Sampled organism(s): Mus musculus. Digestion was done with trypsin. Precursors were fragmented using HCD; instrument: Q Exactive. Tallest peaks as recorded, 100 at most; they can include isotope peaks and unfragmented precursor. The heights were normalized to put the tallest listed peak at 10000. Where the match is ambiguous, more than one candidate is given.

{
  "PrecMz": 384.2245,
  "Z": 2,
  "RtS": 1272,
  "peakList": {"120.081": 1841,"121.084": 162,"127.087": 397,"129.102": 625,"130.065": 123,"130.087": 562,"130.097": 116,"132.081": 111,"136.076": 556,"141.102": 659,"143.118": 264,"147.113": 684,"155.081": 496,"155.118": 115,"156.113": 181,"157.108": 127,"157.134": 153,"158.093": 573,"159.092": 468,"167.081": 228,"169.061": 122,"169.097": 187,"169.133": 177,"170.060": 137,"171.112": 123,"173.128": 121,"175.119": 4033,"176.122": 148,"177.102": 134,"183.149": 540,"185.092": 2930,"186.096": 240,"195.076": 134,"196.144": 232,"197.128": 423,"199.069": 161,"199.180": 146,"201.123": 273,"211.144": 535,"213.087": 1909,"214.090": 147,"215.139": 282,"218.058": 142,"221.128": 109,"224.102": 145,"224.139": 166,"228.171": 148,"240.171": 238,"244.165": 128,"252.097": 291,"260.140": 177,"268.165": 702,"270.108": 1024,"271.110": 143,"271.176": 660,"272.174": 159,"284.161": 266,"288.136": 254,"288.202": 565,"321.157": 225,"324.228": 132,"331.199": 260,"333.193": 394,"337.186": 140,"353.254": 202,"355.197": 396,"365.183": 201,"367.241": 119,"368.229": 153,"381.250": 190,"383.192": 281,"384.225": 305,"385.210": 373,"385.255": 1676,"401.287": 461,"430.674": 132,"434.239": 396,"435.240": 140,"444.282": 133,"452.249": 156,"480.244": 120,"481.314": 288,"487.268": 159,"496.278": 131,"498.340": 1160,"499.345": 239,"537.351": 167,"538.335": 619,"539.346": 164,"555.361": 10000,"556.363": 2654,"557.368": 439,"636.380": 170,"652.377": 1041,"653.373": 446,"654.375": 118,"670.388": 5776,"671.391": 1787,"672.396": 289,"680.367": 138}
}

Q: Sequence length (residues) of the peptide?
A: Number of residues: 7.

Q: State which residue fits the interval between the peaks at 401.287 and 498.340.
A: The interval measures 97.053 and matches proline (P), residue mass 97.053.

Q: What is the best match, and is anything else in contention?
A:
- PDGPLLR [firm]

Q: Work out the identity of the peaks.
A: 127.087 int(GP-CO) | 155.081 int(GP) | 157.108 y1-H2O | 158.093 y1-NH3 | 175.119 y1 | 176.122 y1 isotope | 183.149 int(PL-CO) | 185.092 a2 | 186.096 a2 isotope | 195.076 b2-H2O | 211.144 int(PL) | 213.087 b2 | 214.090 b2 isotope | 252.097 b3-H2O | 268.165 int(GPL) | 270.108 b3 | 271.110 b3 isotope | 271.176 y2-NH3 | 288.202 y2 | 324.228 int(PLL) | 381.250 int(GPLL) | 383.192 int(DGPL) | 384.225 precursor 2+ | 401.287 y3 | 452.249 a5 | 480.244 b5 | 481.314 y4-NH3 | 498.340 y4 | 499.345 y4 isotope | 538.335 y5-NH3 | 555.361 y5 | 556.363 y5 isotope | 557.368 y5 2nd isotope | 652.377 y6-H2O | 670.388 y6 | 671.391 y6 isotope | 672.396 y6 2nd isotope